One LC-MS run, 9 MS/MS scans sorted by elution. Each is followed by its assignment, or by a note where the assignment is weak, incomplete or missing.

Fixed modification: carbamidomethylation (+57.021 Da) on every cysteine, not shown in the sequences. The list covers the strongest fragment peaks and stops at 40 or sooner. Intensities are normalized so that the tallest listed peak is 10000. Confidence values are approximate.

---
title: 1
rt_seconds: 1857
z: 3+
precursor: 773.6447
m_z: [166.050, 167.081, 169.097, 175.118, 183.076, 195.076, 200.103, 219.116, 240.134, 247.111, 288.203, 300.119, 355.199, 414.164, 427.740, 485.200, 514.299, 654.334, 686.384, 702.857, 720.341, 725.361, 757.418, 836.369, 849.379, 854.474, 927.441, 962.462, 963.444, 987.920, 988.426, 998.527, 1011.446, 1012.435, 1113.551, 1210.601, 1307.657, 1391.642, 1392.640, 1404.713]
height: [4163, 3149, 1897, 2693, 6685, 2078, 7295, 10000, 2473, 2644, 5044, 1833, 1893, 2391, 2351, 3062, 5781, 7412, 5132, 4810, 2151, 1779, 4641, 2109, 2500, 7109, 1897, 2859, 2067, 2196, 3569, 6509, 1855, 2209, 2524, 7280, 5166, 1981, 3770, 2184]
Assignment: M(+15.99)VSSEGSTES(+79.97)EHLEGMEAGQK
How sure: 0.40
Not ruled out: M(+15.99)VSSEGS(+79.97)TESEHLEGMEAGQK (confidence 0.25); M(+15.99)VSSEGST(+79.97)ESEHLEGMEAGQK (confidence 0.15)
Too few site-determining ions to place the modification firmly.
Peak identities (top candidate): 720.341 -> y7 | 849.379 -> y8 | 962.462 -> y9 | 247.111 -> b2 | 836.369 -> y16-98^2 | 987.920 -> y19-98^2 | 219.116 -> a2 | 988.426 -> y19-98^2+i

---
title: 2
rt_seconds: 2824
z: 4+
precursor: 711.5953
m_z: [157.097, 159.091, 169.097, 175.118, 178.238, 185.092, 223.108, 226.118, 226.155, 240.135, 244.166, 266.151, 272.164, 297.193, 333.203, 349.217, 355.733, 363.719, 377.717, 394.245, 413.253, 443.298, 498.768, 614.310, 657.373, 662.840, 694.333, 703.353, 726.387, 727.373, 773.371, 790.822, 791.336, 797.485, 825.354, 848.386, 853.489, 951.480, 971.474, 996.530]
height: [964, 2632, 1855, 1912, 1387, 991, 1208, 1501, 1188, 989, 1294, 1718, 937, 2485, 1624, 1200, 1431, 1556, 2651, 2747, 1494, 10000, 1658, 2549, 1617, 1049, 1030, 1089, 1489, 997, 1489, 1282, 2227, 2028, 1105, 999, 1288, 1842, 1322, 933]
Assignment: KPPAPPS(+79.97)PVQSQS(+79.97)PSTNWSPAVPAKK
How sure: 0.65
Not ruled out: KPPAPPS(+79.97)PVQSQSPS(+79.97)TNWSPAVPAKK (confidence 0.10); KPPAPPS(+79.97)PVQSQSPST(+79.97)NWSPAVPAKK (confidence 0.10)
Too few site-determining ions to place the modification firmly.
Peak identities (top candidate): 443.298 -> y4 | 355.733 -> y7^2 | 797.485 -> y8 | 226.155 -> b2 | 394.245 -> b4 | 951.480 -> b9 | 726.387 -> y14-98^2 | 657.373 -> b7-98 | 377.717 -> b8-98^2 | 853.489 -> b9-98 | 157.097 -> internal PS-28 | 169.097 -> internal PA | 185.092 -> internal PS | 266.151 -> internal PPA | 297.193 -> internal PAK | 159.091 -> W immonium

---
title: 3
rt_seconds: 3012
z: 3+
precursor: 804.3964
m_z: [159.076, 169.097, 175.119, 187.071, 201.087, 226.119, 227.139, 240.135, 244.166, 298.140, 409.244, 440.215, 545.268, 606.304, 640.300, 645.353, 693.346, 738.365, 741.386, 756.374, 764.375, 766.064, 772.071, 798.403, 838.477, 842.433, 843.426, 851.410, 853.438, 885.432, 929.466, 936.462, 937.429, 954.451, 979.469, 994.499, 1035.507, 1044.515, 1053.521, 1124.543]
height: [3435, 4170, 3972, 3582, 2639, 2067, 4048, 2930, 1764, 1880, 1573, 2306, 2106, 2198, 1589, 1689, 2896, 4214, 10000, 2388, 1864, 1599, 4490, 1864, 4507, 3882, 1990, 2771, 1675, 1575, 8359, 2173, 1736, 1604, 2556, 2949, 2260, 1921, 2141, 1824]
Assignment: (+42.01)-ALVT(+79.97)VSRSPPASGHSTPVGPTDR
How sure: 0.60
Not ruled out: (+42.01)-ALVTVSRS(+79.97)PPASGHSTPVGPTDR (confidence 0.20); (+42.01)-ALVTVS(+79.97)RSPPASGHSTPVGPTDR (confidence 0.10)
Too few site-determining ions to place the modification firmly.
Peak identities (top candidate): 175.119 -> y1 | 545.268 -> y5 | 741.386 -> y7 | 842.433 -> y8 | 929.466 -> y9 | 738.365 -> y15^2 | 227.139 -> b2 | 936.462 -> b8 | 851.410 -> y17-17^2 | 994.499 -> y20-98^2 | 409.244 -> b4-98 | 838.477 -> b8-98 | 159.076 -> internal AS | 169.097 -> internal PA

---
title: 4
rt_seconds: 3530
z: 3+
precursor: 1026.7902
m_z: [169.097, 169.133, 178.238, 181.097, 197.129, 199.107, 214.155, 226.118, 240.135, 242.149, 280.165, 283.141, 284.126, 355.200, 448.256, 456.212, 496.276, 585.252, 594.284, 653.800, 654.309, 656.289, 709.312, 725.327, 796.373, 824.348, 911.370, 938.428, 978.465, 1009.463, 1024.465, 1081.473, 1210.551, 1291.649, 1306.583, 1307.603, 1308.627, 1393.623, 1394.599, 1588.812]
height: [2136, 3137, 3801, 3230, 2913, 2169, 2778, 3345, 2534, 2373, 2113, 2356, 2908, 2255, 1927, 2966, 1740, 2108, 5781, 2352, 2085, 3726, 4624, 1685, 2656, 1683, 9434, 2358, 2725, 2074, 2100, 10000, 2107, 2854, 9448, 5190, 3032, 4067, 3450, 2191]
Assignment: QLVNNKDTTS(+79.97)FEDISPQGISDDSSTGSR
How sure: 0.35
Not ruled out: QLVNNKDT(+79.97)TSFEDISPQGISDDSSTGSR (confidence 0.20); QLVNNKDTT(+79.97)SFEDISPQGISDDSSTGSR (confidence 0.20); QLVNNKDTTSFEDIS(+79.97)PQGISDDSSTGSR (confidence 0.10)
Too few site-determining ions to place the modification firmly.
Peak identities (top candidate): 594.284 -> y6 | 709.312 -> y7 | 824.348 -> y8 | 911.370 -> y9 | 1024.465 -> y10 | 1081.473 -> y11 | 1306.583 -> y13 | 653.800 -> y13^2 | 1393.623 -> y14 | 242.149 -> b2 | 656.289 -> b11-17^2 | 214.155 -> a2 | 226.118 -> internal PQ | 283.141 -> internal PQG

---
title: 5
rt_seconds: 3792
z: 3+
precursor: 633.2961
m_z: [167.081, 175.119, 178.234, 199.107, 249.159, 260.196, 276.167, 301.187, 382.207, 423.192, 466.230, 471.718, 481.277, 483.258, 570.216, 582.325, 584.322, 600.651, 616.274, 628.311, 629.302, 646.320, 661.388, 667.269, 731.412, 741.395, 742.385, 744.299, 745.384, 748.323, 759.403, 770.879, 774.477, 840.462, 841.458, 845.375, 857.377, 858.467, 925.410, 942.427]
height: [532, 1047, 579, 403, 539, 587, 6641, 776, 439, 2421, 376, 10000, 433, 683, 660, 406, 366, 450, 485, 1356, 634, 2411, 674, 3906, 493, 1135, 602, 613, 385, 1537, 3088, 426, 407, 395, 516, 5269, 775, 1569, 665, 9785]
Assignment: YLTAS(+79.97)QLVPPDNQDTR
How sure: 0.50
Not ruled out: YLT(+79.97)ASQLVPPDNQDTR (confidence 0.40)
Too few site-determining ions to place the modification firmly.
Peak identities (top candidate): 175.119 -> y1 | 276.167 -> y2 | 748.323 -> y6 | 845.375 -> y7 | 423.192 -> y7^2 | 942.427 -> y8 | 471.718 -> y8^2 | 744.299 -> b6 | 857.377 -> b7 | 616.274 -> y5-17 | 925.410 -> y8-17 | 646.320 -> b6-98 | 759.403 -> b7-98 | 858.467 -> b8-98 | 249.159 -> a2 | 570.216 -> internal PDNQD | 667.269 -> internal PPDNQD

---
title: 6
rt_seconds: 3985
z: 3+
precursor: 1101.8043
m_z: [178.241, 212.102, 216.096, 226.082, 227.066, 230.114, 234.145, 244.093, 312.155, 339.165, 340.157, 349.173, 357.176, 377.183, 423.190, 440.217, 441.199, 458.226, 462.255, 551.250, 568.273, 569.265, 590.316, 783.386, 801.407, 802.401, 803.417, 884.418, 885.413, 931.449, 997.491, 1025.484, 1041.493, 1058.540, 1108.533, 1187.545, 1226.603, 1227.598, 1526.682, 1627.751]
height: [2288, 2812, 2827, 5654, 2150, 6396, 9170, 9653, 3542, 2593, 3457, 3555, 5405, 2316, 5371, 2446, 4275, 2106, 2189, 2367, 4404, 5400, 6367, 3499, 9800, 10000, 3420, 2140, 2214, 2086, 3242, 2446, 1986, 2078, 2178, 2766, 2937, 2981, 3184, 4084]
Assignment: QDITQLEES(+79.97)IRADT(+79.97)PSGDEQEPNGALDSK
How sure: 0.55
Not ruled out: QDITQLEESIRADT(+79.97)PS(+79.97)GDEQEPNGALDSK (confidence 0.20); QDITQLEES(+79.97)IRADTPS(+79.97)GDEQEPNGALDSK (confidence 0.15)
Too few site-determining ions to place the modification firmly.
Peak identities (top candidate): 234.145 -> y2 | 349.173 -> y3 | 462.255 -> y4 | 590.316 -> y6 | 801.407 -> y8 | 1187.545 -> y11 | 244.093 -> b2 | 357.176 -> b3 | 458.226 -> b4 | 1041.493 -> y10-17 | 1526.682 -> y15-17 | 226.082 -> b2-18 | 227.066 -> b2-17 | 339.165 -> b3-18 | 440.217 -> b4-18 | 441.199 -> b4-17 | 568.273 -> b5-18 | 569.265 -> b5-17 | 216.096 -> a2 | 212.102 -> internal PN | 230.114 -> internal TQ

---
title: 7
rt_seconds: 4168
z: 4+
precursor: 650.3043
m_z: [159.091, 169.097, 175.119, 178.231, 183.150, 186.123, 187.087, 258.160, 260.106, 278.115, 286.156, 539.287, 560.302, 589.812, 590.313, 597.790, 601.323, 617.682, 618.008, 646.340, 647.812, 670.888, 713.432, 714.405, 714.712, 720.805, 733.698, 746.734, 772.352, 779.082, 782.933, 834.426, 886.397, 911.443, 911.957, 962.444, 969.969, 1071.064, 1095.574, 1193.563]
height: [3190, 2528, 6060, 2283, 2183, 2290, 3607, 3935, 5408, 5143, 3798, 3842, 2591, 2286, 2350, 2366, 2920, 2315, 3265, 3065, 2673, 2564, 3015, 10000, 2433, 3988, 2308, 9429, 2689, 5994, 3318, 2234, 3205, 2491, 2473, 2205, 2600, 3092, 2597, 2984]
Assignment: MQVPTAEEMSSLTPESS(+79.97)PELAKR
How sure: 0.60
Not ruled out: MQVPTAEEMSSLTPES(+79.97)SPELAKR (confidence 0.25)
Too few site-determining ions to place the modification firmly.
Peak identities (top candidate): 175.119 -> y1 | 713.432 -> y6 | 1193.563 -> y10 | 647.812 -> y11^2 | 260.106 -> b2 | 886.397 -> b8 | 1095.574 -> y10-98

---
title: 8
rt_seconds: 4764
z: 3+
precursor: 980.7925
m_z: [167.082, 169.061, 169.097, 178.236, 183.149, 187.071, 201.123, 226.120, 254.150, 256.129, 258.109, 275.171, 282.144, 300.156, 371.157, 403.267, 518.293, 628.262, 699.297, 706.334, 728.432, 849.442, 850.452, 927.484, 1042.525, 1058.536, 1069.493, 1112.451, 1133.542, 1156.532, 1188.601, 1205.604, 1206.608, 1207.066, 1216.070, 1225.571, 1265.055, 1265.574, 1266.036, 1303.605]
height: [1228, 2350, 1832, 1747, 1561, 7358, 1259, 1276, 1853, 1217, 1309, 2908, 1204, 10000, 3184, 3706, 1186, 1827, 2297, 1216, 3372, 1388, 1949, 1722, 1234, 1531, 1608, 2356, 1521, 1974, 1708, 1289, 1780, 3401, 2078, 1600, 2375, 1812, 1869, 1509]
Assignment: EGLLPASDQEAGGPSDIFSSSS(+79.97)PLDKGAK
How sure: 0.60
Not ruled out: EGLLPASDQEAGGPSDIFSSS(+79.97)SPLDKGAK (confidence 0.15); EGLLPASDQEAGGPSDIFSS(+79.97)SSPLDKGAK (confidence 0.10)
Too few site-determining ions to place the modification firmly.
Peak identities (top candidate): 275.171 -> y3 | 403.267 -> y4 | 518.293 -> y5 | 728.432 -> y7 | 1069.493 -> y10 | 1156.532 -> y11 | 1303.605 -> y12 | 187.071 -> b2 | 300.156 -> b3 | 1225.571 -> b13 | 201.123 -> y2-17 | 169.061 -> b2-18 | 282.144 -> b3-18 | 169.097 -> internal PA | 256.129 -> internal PAS | 258.109 -> internal QE | 371.157 -> internal PASD | 628.262 -> internal PASDQE

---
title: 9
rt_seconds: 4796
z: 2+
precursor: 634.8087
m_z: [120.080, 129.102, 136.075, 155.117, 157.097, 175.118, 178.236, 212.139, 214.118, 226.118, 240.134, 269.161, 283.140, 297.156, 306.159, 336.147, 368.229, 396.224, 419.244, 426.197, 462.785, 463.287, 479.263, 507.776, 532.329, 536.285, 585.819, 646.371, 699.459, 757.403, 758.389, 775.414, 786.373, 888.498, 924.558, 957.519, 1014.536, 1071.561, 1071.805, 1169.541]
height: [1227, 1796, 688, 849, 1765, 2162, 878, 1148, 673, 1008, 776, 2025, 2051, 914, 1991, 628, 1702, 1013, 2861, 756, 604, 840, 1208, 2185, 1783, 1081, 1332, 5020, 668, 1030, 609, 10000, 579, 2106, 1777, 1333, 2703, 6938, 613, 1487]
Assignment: VGGS(+79.97)IENLLMR
How sure: 0.99
Molecular formula: C50H90N15O19PS; Theoretical neutral mass: 1267.5996 Da; Mass error: +2.6 ppm
Peak identities: 175.118 -> y1 | 306.159 -> y2 | 419.244 -> y3 | 532.329 -> y4 | 646.371 -> y5 | 775.414 -> y6 | 888.498 -> y7 | 1169.541 -> y10 | 157.097 -> b2 | 214.118 -> b3 | 757.403 -> y6-18 | 758.389 -> y6-17 | 957.519 -> y8-98 | 479.263 -> y8-98^2 | 1014.536 -> y9-98 | 507.776 -> y9-98^2 | 1071.561 -> y10-98 | 536.285 -> y10-98^2 | 283.140 -> b4-98 | 396.224 -> b5-98 | 129.102 -> a2 | 585.819 -> precursor-98^2

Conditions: The analysed material came from Mus musculus. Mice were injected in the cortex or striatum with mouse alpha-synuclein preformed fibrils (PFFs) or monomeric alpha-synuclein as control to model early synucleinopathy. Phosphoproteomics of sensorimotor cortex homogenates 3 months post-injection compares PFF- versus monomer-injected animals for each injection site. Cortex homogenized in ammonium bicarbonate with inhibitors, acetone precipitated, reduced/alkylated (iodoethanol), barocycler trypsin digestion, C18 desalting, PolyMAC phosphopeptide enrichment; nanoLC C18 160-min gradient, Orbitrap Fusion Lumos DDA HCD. Peptides were produced with trypsin as the protease. Data were collected with HCD fragmentation on Orbitrap Fusion Lumos.